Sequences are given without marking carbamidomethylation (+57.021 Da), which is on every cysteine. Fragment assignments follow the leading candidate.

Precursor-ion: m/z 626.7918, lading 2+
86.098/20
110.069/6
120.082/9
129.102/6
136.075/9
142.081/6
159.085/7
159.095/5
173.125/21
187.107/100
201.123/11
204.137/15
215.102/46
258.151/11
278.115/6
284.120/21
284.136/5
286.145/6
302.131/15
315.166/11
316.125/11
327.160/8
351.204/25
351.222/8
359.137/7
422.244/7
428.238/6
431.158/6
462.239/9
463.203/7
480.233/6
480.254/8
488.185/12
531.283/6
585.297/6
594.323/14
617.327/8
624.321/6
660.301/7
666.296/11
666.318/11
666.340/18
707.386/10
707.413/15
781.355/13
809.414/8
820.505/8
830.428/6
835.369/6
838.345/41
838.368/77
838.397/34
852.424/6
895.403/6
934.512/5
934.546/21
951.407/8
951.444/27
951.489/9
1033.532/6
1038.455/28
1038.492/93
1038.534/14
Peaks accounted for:
86.098	Imm-L/I
120.082	Imm-F
129.102	y1-H2O
187.107	a2
201.123	int(SL)
204.137	y2
215.102	b2
284.120	b3-H2O
302.131	b3
351.204	y3
359.137	int(GDW)
431.158	int(DWE)
462.239	y4-H2O
480.254	y4
666.318	y5
781.355	y6
838.368	y7
951.444	y8
1038.492	y9
Peptide: DVSLGDWEFGK
Certainty: 99%
Also possible: none
Elemental formula: C57H81N13O19 | Mass error: -6.5 ppm | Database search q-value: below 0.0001 | Protein match: 182 kDa tankyrase-1-binding protein (TNKS1BP1, Q9C0C2) | Precursor neutral mass: 1251.569 Da | Order taken from the database: D1-V2, G10-K11

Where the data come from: The sample is from Homo sapiens. Tryptic peptides from 4 µg cell lysate, injected onto 2 m monolithic silica C18 capillary column (100 µm i.d.), 8 h gradient at 500 nL/min, TripleTOF 5600. Experimental condition: material: induced pluripotent stem cells; strain: 32R1-P32. The peptides come from proteins digested with trypsin. Instrument | TripleTOF 5600.